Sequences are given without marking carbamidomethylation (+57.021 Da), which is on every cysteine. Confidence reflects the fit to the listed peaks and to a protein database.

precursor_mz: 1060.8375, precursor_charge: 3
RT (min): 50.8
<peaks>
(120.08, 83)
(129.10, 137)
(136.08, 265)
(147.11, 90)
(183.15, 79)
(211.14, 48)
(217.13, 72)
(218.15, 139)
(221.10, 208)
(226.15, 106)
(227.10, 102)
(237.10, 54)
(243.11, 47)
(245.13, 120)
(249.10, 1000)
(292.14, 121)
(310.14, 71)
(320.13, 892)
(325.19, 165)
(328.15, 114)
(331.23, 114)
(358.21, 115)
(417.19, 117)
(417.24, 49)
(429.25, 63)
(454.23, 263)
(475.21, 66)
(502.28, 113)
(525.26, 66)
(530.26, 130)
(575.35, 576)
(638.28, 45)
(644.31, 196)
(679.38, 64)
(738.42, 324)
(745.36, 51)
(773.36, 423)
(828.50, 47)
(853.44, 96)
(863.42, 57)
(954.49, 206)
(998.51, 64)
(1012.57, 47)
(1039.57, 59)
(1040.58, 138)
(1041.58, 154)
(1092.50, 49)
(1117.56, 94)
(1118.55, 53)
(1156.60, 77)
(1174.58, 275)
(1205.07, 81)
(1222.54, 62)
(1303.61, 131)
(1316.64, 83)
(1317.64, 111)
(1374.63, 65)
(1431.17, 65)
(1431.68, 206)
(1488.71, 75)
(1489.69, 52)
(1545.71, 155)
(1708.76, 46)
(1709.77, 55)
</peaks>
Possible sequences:
* [-17.0265]-QHAPLNEPKPETFYGGGAEGYTDYPFLAK	near certain
Modifications: cyclisation to pyroglutamate on the N-terminus
Monoisotopic mass: 3179.4876 Da
Explained intensity: 86%
Backbone bonds with an ion: 22 of 28
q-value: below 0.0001
Precursor neutral mass: 3179.491 Da
Residues the ladder does not order: Q1-H2, P8-K9, P10-F13, P25-F26
Matched peaks:
  147.11 y1
  218.15 y2
  331.23 y3
  575.35 y5
  738.42 y6
  853.44 y7
  954.49 y8
  1117.56 y9
  1174.58 y10
  1303.61 y11
  1374.63 y12
  1431.68 y13
  1488.71 y14
  1545.71 y15
  1708.76 y16
  1431.17 y26^2+
  249.10 b2
  320.13 b3
  417.19 b4
  530.26 b5
  644.31 b6
  773.36 b7
  998.51 b9
  129.10 y1-18
  221.10 a2
  292.14 a3
  502.28 a5
  745.36 a7
  183.15 int PL-28
  211.14 int PL
  217.13 int PF-28
  226.15 int PK
  227.10 int EP
  243.11 int GGGA
  245.13 int PF
  310.14 int PET-18
  325.19 int PLN
  328.15 int PET
  358.21 int PFL
  429.25 int PFLA
  454.23 int PLNE
  638.28 int PETFY
  679.38 int PLNEPK
  120.08 imm. F
  136.08 imm. Y
  1709.77 y16 13C

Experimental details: Enzymatic digestion was performed using trypsin. Acquired on Q Exactive with HCD.